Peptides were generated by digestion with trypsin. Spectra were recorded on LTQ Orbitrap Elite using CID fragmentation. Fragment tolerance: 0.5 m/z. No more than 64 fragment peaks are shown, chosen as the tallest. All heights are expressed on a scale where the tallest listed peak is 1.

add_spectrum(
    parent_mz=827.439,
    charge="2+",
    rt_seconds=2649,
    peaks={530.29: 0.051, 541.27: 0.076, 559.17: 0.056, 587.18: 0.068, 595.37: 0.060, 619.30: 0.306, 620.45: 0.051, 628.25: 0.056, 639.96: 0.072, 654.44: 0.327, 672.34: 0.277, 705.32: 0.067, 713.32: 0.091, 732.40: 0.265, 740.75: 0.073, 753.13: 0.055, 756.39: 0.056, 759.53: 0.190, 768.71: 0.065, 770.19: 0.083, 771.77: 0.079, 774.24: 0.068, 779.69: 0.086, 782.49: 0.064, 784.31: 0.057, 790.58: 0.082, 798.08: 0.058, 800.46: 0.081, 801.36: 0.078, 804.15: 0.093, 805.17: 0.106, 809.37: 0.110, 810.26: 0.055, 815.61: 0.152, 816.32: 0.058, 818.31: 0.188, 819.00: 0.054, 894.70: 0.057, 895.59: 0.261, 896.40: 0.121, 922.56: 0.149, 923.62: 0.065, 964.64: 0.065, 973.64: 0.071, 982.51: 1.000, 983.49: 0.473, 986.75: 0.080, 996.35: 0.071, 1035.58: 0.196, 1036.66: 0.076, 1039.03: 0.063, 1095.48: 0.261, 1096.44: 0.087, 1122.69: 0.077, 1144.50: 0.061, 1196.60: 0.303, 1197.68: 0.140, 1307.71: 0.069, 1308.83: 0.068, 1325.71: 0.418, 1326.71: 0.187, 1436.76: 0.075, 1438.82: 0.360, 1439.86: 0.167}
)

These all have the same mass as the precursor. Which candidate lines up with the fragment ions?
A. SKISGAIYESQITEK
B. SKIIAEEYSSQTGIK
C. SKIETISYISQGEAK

It's C: SKIETISYISQGEAK.

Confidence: 99%
Fragment matches:
982.51  y9
983.49  y9 isotope
1325.71  y12
1438.82  y13
654.44  b6-H2O or b12^2
619.30  y6
1196.60  y11
672.34  b6
732.40  y7
1095.48  y10
895.59  y8
1035.58  b9
759.53  b7
818.31  prec-H2O^2
1326.71  y12 isotope
1439.86  y13 isotope
922.56  b8
1197.68  y11 isotope
896.40  y8 isotope
1096.44  y10 isotope
1122.69  b10
1036.66  b9 isotope
541.27  b5-H2O
1436.76  b13
923.62  b8 isotope
620.45  y6 isotope